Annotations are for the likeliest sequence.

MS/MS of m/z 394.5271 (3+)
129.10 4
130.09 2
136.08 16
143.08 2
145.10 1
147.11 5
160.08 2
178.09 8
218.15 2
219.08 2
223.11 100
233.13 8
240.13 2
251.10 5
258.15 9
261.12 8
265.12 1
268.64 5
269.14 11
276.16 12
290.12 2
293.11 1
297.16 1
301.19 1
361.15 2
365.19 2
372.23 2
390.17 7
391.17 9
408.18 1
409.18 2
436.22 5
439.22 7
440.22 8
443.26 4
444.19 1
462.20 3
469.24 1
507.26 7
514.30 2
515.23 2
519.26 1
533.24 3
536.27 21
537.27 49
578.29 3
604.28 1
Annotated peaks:
- y1-H2O, 129.10
- y1-NH3, 130.09
- a2, 145.10
- y1, 147.11
- y2, 218.15
- y3-CH4SO, 301.19
- y3, 365.19
- y4-CH4SO, 372.23
- b4, 391.17
- y4, 436.22
- y5-CH4SO, 443.26
- b5-H2O, 444.19
- b5, 462.20
- b6-CH4SO, 469.24
- y5, 507.26
- y6-CH4SO, 514.30
- b6-H2O, 515.23
- b6, 533.24
- y6, 578.29
- b7, 604.28
Ranking: {"TAM[Oxidation]AAAAAAAM[Oxidation]AK": "strong, 90%"}
PTMs: oxidation on M3 and oxidation on M11
Chemical formula: C47H84N14O17S2
Theoretical neutral mass: 1180.5580 Da
Cleavages seen: 9 of 12
Taxon: Ramazzottius varieornatus
Order taken from the database: T1-A4

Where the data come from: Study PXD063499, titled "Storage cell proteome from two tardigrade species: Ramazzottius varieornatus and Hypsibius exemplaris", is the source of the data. Organisms in this study: Ramazzottius varieornatus and Hypsibius exemplaris. Experimental condition: material: storage cells; treatment: starved 48 h. Cleaved with trypsin. Precursors were fragmented using HCD; instrument: Orbitrap Exploris 480.